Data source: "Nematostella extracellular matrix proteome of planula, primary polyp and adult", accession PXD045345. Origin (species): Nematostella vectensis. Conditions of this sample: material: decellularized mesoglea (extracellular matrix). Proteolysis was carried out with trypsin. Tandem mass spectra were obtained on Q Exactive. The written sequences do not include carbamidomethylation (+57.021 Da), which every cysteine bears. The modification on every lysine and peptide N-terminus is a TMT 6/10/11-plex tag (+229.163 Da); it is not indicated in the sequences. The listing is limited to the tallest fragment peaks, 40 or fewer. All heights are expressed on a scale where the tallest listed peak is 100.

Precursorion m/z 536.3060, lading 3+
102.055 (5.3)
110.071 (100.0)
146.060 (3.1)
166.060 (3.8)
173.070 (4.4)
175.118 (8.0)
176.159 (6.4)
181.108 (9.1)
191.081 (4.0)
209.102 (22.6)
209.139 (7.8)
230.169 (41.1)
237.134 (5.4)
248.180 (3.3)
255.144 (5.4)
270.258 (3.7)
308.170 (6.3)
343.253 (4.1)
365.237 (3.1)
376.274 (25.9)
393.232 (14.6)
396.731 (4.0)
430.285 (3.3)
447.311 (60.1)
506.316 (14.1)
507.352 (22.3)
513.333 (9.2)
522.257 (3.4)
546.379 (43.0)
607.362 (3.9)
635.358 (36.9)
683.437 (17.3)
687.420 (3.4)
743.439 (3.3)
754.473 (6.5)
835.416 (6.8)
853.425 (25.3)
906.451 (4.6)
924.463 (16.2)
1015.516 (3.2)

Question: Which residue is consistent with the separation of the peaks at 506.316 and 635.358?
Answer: Peak-to-peak difference 129.042; matches glutamate (E), residue mass 129.043.

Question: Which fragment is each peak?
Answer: immonium E (102.06) | immonium H (110.07) | internal-AH-CO (181.11) | internal-AH (209.10) | internal-HV-CO (209.14) | intact tag (230.17) | internal-HV (237.13) | internal-AHV (308.17) | a1 (365.24) | y1 (376.27) | b1 (393.23) | y2-NH3 (430.29) | y2 (447.31) | b2 (506.32) | b6-H2O^2 (522.26) | y3 (546.38) | a3 (607.36) | b3 (635.36) | y4 (683.44) | y5 (754.47) | b4-H2O (835.42) | b4 (853.43) | b5-H2O (906.45) | b5 (924.46)

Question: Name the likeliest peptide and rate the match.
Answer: YLEW(diox)AHVAK
Probability correct: 0.90

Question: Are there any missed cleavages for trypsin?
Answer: Count: 0.

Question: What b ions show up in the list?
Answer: b1, b2, b3, b4 and b5.

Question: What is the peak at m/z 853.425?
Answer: For m/z 853.425, the assignment is b4: the first 4 residues (YLEW), charge 1+.